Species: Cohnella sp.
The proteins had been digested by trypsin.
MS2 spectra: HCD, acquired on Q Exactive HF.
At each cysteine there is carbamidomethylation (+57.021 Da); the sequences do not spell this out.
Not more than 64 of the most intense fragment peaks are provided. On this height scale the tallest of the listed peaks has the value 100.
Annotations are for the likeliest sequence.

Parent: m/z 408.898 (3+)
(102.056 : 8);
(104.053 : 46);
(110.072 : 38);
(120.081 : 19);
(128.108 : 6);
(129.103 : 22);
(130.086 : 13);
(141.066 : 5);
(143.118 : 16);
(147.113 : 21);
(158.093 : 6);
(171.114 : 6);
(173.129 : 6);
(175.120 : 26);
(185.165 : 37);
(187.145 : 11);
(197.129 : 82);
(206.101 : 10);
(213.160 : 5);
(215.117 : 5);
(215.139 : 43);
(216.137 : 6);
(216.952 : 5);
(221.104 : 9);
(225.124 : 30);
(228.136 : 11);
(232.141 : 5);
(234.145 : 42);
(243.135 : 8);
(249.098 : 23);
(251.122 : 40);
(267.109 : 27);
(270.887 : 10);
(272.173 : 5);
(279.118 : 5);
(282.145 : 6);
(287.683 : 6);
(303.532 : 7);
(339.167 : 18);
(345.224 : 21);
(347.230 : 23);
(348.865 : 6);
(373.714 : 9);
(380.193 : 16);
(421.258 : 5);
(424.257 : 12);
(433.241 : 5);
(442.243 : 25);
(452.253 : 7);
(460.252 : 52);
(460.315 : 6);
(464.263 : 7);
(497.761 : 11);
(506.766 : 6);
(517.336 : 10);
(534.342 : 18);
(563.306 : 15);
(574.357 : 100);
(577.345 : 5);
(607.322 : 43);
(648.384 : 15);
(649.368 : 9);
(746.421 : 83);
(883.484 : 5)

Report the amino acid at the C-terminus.
Arginine, i.e. R.

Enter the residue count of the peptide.
Peptide length = 10 residues.

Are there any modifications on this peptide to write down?
No reportable modification.

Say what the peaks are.
102.056 -> E immonium, 110.072 -> H immonium, 120.081 -> F immonium, 158.093 -> y(1)-NH3, 175.120 -> y(1), 185.165 -> a(2), 213.160 -> b(2), 373.714 -> y(6)²⁺, 380.193 -> int(IEH), 421.258 -> y(3), 433.241 -> y(7)-H2O²⁺, 442.243 -> y(7)²⁺, 497.761 -> y(8)-H2O²⁺, 506.766 -> y(8)²⁺, 534.342 -> y(4), 563.306 -> y(9)²⁺, 649.368 -> y(5), 746.421 -> y(6), 883.484 -> y(7)

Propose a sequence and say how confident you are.
VIEHPDIFVR
Assignment confidence: 0.99

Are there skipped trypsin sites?
It has none.

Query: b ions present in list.
b2.

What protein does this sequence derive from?
Uncharacterized protein DUF3388 (DFP98_103321, A0A3D9KKR7, Cohnella phaseoli), residues 210 to 219; number of other genes with the same peptide: 1.